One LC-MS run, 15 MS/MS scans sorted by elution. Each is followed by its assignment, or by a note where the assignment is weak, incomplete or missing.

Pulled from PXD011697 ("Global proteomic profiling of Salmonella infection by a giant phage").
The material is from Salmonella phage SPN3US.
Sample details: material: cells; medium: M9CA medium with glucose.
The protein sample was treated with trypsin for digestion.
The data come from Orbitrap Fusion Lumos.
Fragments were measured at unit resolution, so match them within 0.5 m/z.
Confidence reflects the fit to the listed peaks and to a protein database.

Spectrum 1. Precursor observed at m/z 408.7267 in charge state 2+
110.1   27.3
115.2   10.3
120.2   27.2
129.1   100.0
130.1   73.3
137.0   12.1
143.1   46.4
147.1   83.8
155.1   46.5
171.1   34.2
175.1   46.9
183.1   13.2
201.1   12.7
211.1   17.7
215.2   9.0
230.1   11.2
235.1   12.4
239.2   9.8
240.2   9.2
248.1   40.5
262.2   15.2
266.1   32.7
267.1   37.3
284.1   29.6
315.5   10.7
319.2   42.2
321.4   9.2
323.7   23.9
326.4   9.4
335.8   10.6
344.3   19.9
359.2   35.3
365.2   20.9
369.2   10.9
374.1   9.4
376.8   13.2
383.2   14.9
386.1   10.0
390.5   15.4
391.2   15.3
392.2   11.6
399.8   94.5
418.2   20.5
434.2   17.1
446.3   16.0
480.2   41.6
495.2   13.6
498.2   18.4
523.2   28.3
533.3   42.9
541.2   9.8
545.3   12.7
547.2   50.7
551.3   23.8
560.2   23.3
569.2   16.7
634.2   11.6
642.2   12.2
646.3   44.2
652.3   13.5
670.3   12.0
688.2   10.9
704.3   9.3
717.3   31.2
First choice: [Delta:H(2)C(2)]-EKVDATK
Posterior probability: 0.75
Competing matches: something else (confidence 0.25)
Fragment ions: 147.1 y1; 248.1 y2; 319.2 y3; 434.2 y4; 533.3 y5; 284.1 b2; 383.2 b3; 498.2 b4; 569.2 b5; 670.3 b6; 129.1 y1-H2O; 266.1 b2-H2O; 365.2 b3-H2O; 551.3 b5-H2O; 652.3 b6-H2O; 267.1 b2-NH3 or y5(2+); 399.8 precursor-H2O(2+)

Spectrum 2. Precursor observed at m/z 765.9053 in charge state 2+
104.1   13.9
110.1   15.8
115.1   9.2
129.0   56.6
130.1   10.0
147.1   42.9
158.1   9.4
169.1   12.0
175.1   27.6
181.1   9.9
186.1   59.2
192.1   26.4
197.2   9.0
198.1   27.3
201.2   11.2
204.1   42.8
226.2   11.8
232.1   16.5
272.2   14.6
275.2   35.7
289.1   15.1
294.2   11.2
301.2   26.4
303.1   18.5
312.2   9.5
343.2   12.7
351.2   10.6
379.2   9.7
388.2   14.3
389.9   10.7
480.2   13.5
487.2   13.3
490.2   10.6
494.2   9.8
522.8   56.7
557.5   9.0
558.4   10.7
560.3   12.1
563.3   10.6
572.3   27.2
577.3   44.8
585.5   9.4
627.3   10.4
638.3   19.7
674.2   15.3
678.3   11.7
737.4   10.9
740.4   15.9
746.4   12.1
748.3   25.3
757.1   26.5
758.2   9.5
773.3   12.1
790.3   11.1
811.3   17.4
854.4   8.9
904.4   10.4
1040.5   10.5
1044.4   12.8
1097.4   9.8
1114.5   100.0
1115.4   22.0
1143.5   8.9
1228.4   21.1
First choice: GVH[Carbamidomethyl]EGHVAAEVIAGK
Posterior probability: 0.35
Competing matches: GVHEGH[Carbamidomethyl]VAAEVIAGK (confidence 0.25); [Carbamidomethyl]-GVHEGHVAAEVIAGK (confidence 0.10); something else (confidence 0.30)
Fragment ions (top candidate): 147.1 y1; 204.1 y2; 275.2 y3; 388.2 y4; 487.2 y5; 737.4 y14(2+); 351.2 b3; 480.2 b4; 674.2 b6; 773.3 b7; 1044.4 b10; 522.8 b10(2+); 1143.5 b11; 186.1 y2-H2O; 740.4 y8-H2O; 129.0 a2; 757.1 precursor-H2O(2+); 110.1 imm H

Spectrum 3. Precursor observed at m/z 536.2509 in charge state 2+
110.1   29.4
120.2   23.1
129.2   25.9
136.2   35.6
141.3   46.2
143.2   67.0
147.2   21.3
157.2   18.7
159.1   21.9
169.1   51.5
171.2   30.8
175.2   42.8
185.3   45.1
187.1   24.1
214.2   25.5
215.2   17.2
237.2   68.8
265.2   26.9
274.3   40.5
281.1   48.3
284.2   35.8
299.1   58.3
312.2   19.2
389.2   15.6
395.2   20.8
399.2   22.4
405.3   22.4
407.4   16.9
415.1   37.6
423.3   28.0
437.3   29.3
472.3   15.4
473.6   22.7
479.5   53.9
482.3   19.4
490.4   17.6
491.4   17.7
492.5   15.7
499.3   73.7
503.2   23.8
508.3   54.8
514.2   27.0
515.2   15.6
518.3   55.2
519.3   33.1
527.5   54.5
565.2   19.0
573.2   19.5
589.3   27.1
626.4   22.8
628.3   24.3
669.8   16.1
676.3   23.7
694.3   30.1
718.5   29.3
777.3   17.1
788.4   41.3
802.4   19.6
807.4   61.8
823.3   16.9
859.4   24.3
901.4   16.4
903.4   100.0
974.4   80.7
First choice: PADC[Carbamidomethyl]EPQVR
Posterior probability: 0.90
Chemical formula: C43H70N14O16S
Cleavages seen: 7 of 8
Fragment ions: 175.2 y1; 274.3 y2; 499.3 y4; 628.3 y5; 788.4 y6; 903.4 y7; 974.4 y8; 169.1 b2; 284.2 b3; 573.2 b5; 157.2 y1-H2O; 482.3 y4-NH3; 527.5 precursor-H2O(2+)

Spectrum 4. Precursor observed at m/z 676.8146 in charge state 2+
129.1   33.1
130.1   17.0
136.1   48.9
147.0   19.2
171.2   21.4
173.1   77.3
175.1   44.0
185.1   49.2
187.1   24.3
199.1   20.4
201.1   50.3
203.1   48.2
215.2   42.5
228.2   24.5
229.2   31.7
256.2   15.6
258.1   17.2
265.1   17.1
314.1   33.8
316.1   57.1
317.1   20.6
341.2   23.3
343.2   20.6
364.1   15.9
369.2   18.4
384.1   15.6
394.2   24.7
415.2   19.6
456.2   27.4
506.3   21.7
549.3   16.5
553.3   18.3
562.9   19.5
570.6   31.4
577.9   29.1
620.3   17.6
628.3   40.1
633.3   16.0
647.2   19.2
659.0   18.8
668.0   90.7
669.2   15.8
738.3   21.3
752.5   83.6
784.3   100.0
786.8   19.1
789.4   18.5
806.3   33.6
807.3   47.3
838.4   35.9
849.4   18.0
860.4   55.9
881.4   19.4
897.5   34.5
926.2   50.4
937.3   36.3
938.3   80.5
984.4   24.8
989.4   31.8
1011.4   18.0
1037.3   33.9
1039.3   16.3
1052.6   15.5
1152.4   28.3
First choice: MALVMGAEGEGMR at M+1
Posterior probability: 0.95
Chemical formula: C54H94N16O18S3
Cleavages seen: 7 of 12
Fragment ions: 549.3 y5; 806.3 y8; 937.3 y9; 203.1 b2; 316.1 b3; 415.2 b4; 860.4 b9; 989.4 b10; 185.1 b2-H2O; 175.1 y1 or a2

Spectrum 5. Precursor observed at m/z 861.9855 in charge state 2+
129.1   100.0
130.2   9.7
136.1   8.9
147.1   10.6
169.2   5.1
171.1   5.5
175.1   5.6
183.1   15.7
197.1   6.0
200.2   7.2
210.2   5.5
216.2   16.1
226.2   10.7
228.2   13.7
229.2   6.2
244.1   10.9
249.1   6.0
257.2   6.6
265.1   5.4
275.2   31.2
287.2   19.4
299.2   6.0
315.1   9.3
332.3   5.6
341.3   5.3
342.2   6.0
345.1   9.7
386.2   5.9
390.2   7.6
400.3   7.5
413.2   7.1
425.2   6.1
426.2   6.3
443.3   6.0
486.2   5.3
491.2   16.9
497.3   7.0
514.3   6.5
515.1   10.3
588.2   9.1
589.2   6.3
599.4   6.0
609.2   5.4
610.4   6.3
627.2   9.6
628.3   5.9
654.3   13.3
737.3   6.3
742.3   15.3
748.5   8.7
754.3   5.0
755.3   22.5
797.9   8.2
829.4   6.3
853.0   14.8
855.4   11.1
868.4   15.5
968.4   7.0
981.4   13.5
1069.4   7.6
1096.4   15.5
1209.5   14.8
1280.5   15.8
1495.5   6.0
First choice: KVSQALDILTYTN[Deamidated]KK
Posterior probability: 0.99
Chemical formula: C77H131N19O25
Cleavages seen: 14 of 14
Fragment ions: 147.1 y1; 275.2 y2; 390.2 y3; 491.2 y4; 654.3 y5; 755.3 y6; 868.4 y7; 981.4 y8; 1096.4 y9; 1209.5 y10; 748.5 y13(2+); 797.9 y14(2+); 228.2 b2; 315.1 b3; 443.3 b4; 514.3 b5; 627.2 b6; 742.3 b7; 855.4 b8; 968.4 b9; 1069.4 b10; 129.1 y1-H2O; 257.2 y2-H2O; 737.3 y6-H2O; 210.2 b2-H2O; 425.2 b4-H2O; 426.2 b4-NH3; 497.3 b5-NH3; 609.2 b6-H2O; 610.4 b6-NH3; 200.2 a2; 287.2 a3; 486.2 a5; 599.4 a6; 853.0 precursor-H2O(2+); 136.1 imm Y

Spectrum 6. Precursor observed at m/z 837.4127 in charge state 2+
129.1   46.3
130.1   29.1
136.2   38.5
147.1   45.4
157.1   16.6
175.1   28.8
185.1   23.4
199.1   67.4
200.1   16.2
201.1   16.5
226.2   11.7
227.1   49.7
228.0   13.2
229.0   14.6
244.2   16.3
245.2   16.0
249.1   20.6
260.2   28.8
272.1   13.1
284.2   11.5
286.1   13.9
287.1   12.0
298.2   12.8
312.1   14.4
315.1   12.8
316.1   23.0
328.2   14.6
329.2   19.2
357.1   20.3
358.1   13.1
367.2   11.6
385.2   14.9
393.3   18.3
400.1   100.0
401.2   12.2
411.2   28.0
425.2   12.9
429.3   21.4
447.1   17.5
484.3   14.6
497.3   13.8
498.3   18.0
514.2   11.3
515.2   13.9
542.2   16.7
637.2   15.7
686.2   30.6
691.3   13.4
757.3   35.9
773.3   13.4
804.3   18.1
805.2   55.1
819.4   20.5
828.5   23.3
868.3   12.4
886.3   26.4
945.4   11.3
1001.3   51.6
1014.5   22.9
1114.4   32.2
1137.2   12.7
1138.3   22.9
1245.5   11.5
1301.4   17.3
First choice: LITTMLDEAGNN[Deamidated]AGPR
Posterior probability: 0.55
Competing matches: LITTMLDEAGN[Deamidated]NAGPR (confidence 0.40)
Fragment ions (top candidate): 175.1 y1; 272.1 y2; 329.2 y3; 400.1 y4; 515.2 y5; 686.2 y7; 757.3 y8; 886.3 y9; 1001.3 y10; 1114.4 y11; 1245.5 y12; 227.1 b2; 328.2 b3; 429.3 b4; 157.1 y1-H2O; 312.1 y3-NH3; 868.3 y9-H2O; 411.2 b4-H2O; 542.2 b5-H2O; 199.1 a2; 828.5 precursor-H2O(2+)

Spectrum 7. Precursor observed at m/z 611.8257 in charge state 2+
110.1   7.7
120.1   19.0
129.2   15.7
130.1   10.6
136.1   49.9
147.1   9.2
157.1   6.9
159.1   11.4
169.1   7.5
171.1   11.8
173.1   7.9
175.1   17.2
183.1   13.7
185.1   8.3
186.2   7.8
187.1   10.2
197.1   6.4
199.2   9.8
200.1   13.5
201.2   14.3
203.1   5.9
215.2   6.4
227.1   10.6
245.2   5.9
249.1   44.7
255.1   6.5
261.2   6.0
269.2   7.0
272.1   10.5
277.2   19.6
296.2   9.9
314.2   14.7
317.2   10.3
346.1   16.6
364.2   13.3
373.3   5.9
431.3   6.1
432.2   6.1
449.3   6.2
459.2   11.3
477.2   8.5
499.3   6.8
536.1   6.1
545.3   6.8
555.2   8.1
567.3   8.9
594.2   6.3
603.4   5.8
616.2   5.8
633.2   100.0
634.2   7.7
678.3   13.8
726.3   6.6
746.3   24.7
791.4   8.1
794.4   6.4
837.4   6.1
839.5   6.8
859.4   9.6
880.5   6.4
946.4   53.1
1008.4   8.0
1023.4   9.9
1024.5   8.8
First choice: YLSLLPYTD[Dehydrated]R
Posterior probability: 0.85
Competing matches: something else (confidence 0.15)
Chemical formula: C58H87N13O16
Cleavages seen: 8 of 9
Fragment ions: 175.1 y1; 272.1 y2; 373.3 y3; 536.1 y4; 633.2 y5; 317.2 y5(2+); 746.3 y6; 859.4 y7; 946.4 y8; 277.2 b2; 364.2 b3; 477.2 b4; 157.1 y1-H2O; 255.1 y2-NH3; 616.2 y5-NH3; 346.1 b3-H2O; 459.2 b4-H2O; 249.1 a2; 449.3 a4; 634.2 y5 iso1

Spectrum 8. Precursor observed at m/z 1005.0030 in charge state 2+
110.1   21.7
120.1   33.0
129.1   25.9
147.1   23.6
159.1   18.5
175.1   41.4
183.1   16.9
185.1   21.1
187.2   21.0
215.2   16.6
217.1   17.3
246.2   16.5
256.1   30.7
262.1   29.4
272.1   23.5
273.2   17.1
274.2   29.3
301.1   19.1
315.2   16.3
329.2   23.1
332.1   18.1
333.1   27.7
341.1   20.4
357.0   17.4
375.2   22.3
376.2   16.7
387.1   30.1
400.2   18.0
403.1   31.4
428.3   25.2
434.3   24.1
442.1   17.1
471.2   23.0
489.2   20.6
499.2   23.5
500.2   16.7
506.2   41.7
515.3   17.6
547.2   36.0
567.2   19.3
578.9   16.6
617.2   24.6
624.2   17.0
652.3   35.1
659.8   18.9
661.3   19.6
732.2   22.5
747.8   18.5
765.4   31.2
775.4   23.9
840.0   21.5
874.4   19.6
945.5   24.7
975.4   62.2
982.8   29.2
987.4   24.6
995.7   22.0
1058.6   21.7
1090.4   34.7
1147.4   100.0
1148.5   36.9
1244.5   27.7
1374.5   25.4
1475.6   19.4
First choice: FDSAITNLGN[Deamidated]TVTNLNSAR
Posterior probability: 0.98
Chemical formula: C84H137N25O32
Cleavages seen: 10 of 18
Fragment ions: 175.1 y1; 246.2 y2; 333.1 y3; 775.4 y7; 874.4 y8; 975.4 y9; 1090.4 y10; 1147.4 y11; 1374.5 y13; 1475.6 y14; 315.2 y3-H2O; 332.1 b3-H2O; 403.1 b4-H2O; 617.2 b6-H2O; 732.2 b7-NH3; 506.2 a5; 995.7 precursor-H2O(2+); 1148.5 y11 iso1

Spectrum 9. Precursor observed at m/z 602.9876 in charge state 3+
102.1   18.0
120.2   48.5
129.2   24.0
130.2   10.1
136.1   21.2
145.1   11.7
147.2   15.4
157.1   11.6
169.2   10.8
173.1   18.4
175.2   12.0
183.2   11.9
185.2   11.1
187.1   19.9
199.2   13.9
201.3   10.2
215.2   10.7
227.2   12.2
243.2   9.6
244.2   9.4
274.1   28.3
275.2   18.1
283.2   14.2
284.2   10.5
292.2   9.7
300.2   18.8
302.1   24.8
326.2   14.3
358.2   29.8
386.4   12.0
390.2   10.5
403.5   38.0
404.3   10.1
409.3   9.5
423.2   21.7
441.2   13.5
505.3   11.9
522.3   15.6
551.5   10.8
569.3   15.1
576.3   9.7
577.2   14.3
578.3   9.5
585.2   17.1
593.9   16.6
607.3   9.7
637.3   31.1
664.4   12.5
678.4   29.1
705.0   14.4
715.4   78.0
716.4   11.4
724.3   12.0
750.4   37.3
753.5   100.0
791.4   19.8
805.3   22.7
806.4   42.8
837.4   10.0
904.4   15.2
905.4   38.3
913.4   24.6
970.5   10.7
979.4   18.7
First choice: N[Deamidated]GEPPLDIAAIPLDDKK
Posterior probability: 0.98
Chemical formula: C80H131N19O28
Cleavages seen: 11 of 16
Fragment ions: 147.2 y1; 275.2 y2; 390.2 y3; 505.3 y4; 715.4 y6; 358.2 y6(2+); 970.5 y9; 705.0 y13(2+); 753.5 y14(2+); 173.1 b2; 302.1 b3; 724.3 b7; 837.4 b8; 979.4 b10; 129.2 y1-H2O; 145.1 a2; 274.1 a3; 716.4 y6 iso1

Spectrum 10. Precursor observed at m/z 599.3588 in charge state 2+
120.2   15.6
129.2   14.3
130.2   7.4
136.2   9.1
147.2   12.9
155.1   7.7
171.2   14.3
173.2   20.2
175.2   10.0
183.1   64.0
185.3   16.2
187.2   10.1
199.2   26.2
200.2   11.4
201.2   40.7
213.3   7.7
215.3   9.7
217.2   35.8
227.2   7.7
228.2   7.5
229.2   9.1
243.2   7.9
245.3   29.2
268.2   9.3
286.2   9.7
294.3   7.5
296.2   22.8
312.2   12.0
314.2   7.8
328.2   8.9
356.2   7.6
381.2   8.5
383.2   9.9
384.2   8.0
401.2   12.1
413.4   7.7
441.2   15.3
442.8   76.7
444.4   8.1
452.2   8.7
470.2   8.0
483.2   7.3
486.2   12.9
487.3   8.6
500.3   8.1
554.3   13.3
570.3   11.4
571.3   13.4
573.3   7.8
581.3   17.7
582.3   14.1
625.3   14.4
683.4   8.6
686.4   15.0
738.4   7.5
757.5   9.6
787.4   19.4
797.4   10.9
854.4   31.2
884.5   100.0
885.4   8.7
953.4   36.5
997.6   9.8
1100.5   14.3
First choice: [Acetyl]-ASLPTIELALK
Posterior probability: 0.70
Competing matches: something else (confidence 0.30)
Fragment ions: 147.2 y1; 444.4 y4; 573.3 y5; 686.4 y6; 787.4 y7; 884.5 y8; 442.8 y8(2+); 997.6 y9; 201.2 b2; 625.3 b6; 129.2 y1-H2O; 243.2 y2-NH3; 183.1 b2-H2O; 296.2 b3-H2O; 286.2 a3; 383.2 a4; 885.4 y8 iso1

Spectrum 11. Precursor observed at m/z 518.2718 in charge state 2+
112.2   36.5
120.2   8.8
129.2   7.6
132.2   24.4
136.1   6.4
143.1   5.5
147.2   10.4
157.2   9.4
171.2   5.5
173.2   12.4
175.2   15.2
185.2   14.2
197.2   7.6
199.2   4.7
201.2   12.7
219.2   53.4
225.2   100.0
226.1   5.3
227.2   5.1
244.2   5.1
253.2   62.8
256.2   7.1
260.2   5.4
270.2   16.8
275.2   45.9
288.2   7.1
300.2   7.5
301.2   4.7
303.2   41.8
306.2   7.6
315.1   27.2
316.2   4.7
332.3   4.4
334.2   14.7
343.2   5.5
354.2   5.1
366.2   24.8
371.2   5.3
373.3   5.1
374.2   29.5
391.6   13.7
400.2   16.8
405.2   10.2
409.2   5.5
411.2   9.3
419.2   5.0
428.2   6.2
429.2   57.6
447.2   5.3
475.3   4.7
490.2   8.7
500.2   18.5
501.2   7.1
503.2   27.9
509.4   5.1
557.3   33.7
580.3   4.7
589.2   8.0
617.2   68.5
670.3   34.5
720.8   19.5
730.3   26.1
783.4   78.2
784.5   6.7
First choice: [Delta:H(2)C(2)]-YLAENISSL
Posterior probability: 0.85
Competing matches: something else (confidence 0.15)
Cleavages seen: 7 of 8
Fragment ions: 132.2 y1; 219.2 y2; 306.2 y3; 419.2 y4; 303.2 b2; 374.2 b3; 503.2 b4; 617.2 b5; 730.3 b6; 288.2 y3-H2O; 275.2 a2; 475.3 a4; 509.4 precursor-H2O(2+); 136.1 imm Y

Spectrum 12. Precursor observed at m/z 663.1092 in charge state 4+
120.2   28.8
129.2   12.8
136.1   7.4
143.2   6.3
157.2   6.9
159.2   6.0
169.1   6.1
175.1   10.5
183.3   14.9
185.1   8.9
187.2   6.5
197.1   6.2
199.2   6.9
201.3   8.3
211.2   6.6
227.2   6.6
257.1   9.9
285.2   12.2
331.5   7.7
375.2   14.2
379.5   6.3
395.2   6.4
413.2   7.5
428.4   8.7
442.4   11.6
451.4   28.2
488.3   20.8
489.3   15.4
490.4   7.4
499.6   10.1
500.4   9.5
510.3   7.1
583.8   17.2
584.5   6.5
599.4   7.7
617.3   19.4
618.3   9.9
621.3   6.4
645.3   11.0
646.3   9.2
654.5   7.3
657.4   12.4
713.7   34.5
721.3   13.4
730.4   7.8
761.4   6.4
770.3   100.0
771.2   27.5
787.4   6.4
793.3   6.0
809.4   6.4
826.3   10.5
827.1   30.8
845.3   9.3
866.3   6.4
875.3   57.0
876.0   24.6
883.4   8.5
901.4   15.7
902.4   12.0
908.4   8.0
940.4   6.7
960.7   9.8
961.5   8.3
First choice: [Delta:H(2)C(2)]-EEKPEFDPILLRPVDDLELTVR
Posterior probability: 0.85
Competing matches: something else (confidence 0.15)
Cleavages seen: 11 of 21
Fragment ions: 175.1 y1; 375.2 y3; 488.3 y4; 617.3 y5; 730.4 y6; 713.7 y12(2+); 770.3 y13(2+); 875.3 y15(2+); 583.8 y15(3+); 285.2 b2; 413.2 b3; 510.3 b4; 901.4 b7; 451.4 b7(2+); 960.7 b16(2+); 157.2 y1-H2O; 599.4 y5-H2O; 395.2 b3-H2O; 621.3 b5-H2O; 883.4 b7-H2O; 257.1 a2 or y2-NH3; 120.2 imm F; 618.3 y5 iso1

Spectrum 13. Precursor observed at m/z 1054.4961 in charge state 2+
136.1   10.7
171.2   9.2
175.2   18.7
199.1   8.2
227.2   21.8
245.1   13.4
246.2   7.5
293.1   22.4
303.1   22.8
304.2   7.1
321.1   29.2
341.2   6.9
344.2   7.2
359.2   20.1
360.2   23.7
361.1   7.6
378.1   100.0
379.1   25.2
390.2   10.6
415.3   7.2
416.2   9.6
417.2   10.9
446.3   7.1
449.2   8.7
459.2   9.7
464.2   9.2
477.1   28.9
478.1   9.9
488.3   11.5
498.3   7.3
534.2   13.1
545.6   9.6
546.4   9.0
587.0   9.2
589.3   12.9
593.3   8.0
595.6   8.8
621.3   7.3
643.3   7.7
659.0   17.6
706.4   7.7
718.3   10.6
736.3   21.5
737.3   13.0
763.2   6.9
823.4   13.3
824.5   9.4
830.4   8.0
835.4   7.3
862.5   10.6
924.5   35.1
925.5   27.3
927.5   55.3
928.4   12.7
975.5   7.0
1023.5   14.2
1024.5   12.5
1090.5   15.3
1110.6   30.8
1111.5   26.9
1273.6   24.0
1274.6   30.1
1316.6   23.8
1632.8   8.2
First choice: [Acetyl]-DYGVGSDVYSVTSFTELAR
Posterior probability: 0.85
Competing matches: something else (confidence 0.15)
Chemical formula: C93H138N22O34
Cleavages seen: 14 of 18
Fragment ions: 175.2 y1; 359.2 y3; 488.3 y4; 589.3 y5; 823.4 y7; 924.5 y8; 1023.5 y9; 1110.6 y10; 1273.6 y11; 321.1 b2; 378.1 b3; 477.1 b4; 534.2 b5; 621.3 b6; 835.4 b8; 341.2 y3-H2O; 303.1 b2-H2O; 360.2 b3-H2O; 459.2 b4-H2O; 293.1 a2; 449.2 a4; 593.3 a6; 718.3 b7-H2O or y6-H2O; 736.3 b7 or y6; 136.1 imm Y; 361.1 b3-H2O iso1; 379.1 b3 iso1; 478.1 b4 iso1; 1111.5 y10 iso1

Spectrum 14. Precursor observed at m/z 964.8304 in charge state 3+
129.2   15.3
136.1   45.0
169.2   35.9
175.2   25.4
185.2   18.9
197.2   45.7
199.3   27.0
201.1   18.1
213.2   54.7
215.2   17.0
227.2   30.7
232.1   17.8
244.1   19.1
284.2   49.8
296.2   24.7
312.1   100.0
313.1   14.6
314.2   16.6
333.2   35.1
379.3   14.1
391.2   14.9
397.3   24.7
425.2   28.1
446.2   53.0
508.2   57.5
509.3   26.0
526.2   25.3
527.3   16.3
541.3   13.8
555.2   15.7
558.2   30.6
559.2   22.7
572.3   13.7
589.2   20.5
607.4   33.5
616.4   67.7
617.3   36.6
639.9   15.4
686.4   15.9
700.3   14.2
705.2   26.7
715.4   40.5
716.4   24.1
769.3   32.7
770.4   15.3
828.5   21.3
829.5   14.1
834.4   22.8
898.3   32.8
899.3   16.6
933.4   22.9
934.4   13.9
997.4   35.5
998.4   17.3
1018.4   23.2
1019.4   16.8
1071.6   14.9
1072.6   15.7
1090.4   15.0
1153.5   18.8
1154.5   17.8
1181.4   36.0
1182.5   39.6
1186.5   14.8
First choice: ALTERN[Deamidated]GFAGYPVVTEDNELVGIITGR
Posterior probability: 0.50
Competing matches: ALTER[Deamidated]NGFAGYPVVTEDNELVGIITGR (confidence 0.40)
Fragment ions (top candidate): 175.2 y1; 232.1 y2; 333.2 y3; 446.2 y4; 616.4 y6; 715.4 y7; 828.5 y8; 1071.6 y10; 1186.5 y11; 185.2 b2; 686.4 b6; 1018.4 b10; 1181.4 b11; 639.9 b12(2+); 136.1 imm Y; 716.4 y7 iso1; 829.5 y8 iso1; 1019.4 b10 iso1

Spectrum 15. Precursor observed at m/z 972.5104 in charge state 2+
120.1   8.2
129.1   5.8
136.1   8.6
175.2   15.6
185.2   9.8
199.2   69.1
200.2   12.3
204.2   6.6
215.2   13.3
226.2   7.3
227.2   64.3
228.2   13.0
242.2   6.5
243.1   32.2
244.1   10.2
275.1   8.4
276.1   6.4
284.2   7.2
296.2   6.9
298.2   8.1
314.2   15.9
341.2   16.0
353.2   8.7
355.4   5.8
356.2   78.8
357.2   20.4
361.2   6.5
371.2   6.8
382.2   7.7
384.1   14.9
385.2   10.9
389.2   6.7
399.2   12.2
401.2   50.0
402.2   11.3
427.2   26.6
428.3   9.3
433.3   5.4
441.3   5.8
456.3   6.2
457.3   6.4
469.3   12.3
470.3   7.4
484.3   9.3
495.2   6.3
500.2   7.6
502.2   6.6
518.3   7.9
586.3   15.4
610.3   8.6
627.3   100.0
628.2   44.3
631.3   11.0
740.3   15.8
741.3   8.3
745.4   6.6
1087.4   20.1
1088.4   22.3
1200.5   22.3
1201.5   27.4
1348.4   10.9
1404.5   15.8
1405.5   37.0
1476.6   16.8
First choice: IIELAGFLD[Dehydrated]SYIPEPER
Posterior probability: 0.65
Competing matches: IIELAGFLDS[Dehydrated]YIPEPER (confidence 0.20)
Fragment ions (top candidate): 175.2 y1; 401.2 y3; 627.3 y5; 740.3 y6; 1087.4 y9; 1200.5 y10; 1404.5 y12; 227.2 b2; 356.2 b3; 469.3 b4; 384.1 y3-NH3; 610.3 y5-NH3; 199.2 a2; 441.3 a4; 120.1 imm F; 136.1 imm Y; 357.2 b3 iso1; 402.2 y3 iso1; 628.2 y5 iso1; 741.3 y6 iso1